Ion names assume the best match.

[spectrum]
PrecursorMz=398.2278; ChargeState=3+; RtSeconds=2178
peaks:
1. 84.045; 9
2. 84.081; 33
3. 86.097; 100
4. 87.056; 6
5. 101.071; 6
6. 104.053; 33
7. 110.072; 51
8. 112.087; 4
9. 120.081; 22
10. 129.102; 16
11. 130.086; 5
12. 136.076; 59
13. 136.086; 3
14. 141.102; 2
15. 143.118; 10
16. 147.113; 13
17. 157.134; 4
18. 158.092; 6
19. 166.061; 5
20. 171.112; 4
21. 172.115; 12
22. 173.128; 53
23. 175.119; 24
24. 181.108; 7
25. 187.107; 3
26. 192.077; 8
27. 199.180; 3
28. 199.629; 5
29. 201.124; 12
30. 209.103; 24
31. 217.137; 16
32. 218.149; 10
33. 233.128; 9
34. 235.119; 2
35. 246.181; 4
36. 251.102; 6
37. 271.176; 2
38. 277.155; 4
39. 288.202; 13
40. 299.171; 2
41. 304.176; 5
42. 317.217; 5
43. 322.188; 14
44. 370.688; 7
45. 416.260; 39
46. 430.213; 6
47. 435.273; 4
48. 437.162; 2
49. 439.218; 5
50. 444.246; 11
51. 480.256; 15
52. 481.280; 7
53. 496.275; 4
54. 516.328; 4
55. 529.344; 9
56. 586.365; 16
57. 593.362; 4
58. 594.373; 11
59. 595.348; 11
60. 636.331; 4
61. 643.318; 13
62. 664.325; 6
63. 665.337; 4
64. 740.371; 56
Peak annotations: y1 +R = 175.119, y2 +L = 288.202, y3 +Q = 416.260, y4 +L = 529.344, y5 +G = 586.365, b4 = 444.246, b6 +YG = 664.325, y1-NH3 = 158.092, y2-NH3 = 271.176, a6 = 636.331, internal GLQ = 299.171, internal SEYG = 437.162, imm(E-H2O) = 84.045, imm(K-NH3) = 84.081, imm(L/I) = 86.097, imm(Q) = 101.071, imm(R-NH3) = 112.087, imm(Y) = 136.076
Peptide candidates:
1) KVSEYGLQLR, probability 99%
Modifications: none; Calculated mass: 1191.6612 Da; Explained intensity: 40%; Bonds covered: 6 of 9; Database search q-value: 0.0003; Observed mass: 1191.662 Da

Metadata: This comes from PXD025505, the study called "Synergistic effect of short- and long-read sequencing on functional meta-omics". Sample conditions: organism: human gut metagenome; material: feces; clinical group: healthy; extract: protein fraction from sequential DNA/RNA/protein extraction, in-gel tryptic digest. The peptides come from proteins digested with trypsin. Recorded on Q Exactive HF.